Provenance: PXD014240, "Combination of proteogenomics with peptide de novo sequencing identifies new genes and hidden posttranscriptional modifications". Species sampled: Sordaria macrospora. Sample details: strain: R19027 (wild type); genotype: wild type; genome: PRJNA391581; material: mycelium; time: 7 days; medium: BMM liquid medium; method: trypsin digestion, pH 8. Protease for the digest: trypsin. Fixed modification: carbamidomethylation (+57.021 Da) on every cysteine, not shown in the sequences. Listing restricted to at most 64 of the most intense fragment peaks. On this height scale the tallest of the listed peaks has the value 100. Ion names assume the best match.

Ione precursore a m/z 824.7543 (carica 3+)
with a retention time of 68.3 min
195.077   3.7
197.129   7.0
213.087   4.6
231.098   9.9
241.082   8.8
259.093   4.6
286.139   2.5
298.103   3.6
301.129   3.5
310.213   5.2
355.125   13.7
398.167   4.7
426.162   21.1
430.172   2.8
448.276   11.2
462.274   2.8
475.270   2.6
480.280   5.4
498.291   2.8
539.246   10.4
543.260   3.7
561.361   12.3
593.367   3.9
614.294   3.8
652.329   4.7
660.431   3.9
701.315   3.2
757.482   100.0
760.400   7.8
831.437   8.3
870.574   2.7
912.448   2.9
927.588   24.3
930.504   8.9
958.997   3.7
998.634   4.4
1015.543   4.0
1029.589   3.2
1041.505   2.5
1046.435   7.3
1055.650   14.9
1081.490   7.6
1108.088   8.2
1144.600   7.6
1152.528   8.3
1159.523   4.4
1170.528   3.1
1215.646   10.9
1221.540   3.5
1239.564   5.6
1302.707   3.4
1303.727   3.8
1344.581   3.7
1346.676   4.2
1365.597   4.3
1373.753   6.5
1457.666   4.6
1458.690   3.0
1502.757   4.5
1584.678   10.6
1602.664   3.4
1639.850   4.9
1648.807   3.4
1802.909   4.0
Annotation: 197.129 is internal-PV, 231.098 is a2+, 241.082 is b2-H2O+, 259.093 is b2+, 298.103 is b3-H2O+, 301.129 is internal-YH, 310.213 is internal-LPV, 355.125 is b4-H2O+, 426.162 is b5-H2O+, 430.172 is internal-YHE, 448.276 is y4+, 498.291 is internal-PVIST, 539.246 is b6-H2O+, 543.260 is internal-LYHE, 561.361 is y5+, 652.329 is b7-H2O+, 660.431 is y6+, 757.482 is y7+, 870.574 is y8+, 927.588 is y9+, 998.634 is y10+, 1055.650 is y11+, 1081.490 is b10-H2O+, 1152.528 is b11-H2O+, 1170.528 is b11+, 1239.564 is b12-H2O+, 1302.707 is y13+, 1373.753 is y14+, 1584.678 is b16-H2O+, 1639.850 is y16+, 1802.909 is y17+
Match: EEGGALLYHEASCGAGLPVISTIK
Probability correct: 99%
Modifications: only the fixed ones | Elemental formula: C108H174N28O36S | Calculated mass: 2471.2366 Da | Mass error: +1.8 ppm | Cleavages seen: 13 of 23 | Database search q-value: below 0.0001 | Protein match: Homoserine dehydrogenase (SMACR_06351, A0A8S8ZYU5) | Stretches of unproven order: G3-L7, H9-E10, S12-C13, S21-K24